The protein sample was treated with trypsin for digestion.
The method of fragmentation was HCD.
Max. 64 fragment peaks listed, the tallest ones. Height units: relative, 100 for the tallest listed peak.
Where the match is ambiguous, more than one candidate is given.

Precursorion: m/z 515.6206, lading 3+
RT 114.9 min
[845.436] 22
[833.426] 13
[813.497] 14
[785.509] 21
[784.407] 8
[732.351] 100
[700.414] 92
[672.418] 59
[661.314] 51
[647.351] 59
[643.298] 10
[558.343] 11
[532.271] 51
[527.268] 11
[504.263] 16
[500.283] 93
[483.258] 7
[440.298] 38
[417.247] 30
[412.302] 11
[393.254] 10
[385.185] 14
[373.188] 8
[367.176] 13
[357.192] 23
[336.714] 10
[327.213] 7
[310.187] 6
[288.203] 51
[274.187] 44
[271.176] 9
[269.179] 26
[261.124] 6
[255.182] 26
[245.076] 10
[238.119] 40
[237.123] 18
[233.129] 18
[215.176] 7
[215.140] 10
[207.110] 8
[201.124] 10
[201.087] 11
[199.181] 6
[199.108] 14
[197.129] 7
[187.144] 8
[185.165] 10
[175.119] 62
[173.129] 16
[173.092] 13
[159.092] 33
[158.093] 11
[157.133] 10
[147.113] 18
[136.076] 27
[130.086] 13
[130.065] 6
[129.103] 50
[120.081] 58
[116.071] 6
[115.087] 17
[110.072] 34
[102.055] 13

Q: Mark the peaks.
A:
Imm-E: 102.055
Imm-Y: 136.076
y1-17: 158.093
y1: 175.119
b5(2+): 269.179
y2-17: 271.176
y2: 288.203
b3-17: 310.187
b3: 327.213
a4: 412.302
y3: 417.247
b4: 440.298
y4: 532.271
y5-18: 643.298
y5: 661.314
a6: 672.418
b6: 700.414
y6: 732.351
b7: 813.497
y7: 845.436

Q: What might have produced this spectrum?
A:
  GRLLPYLAEDELR (confidence 0.99)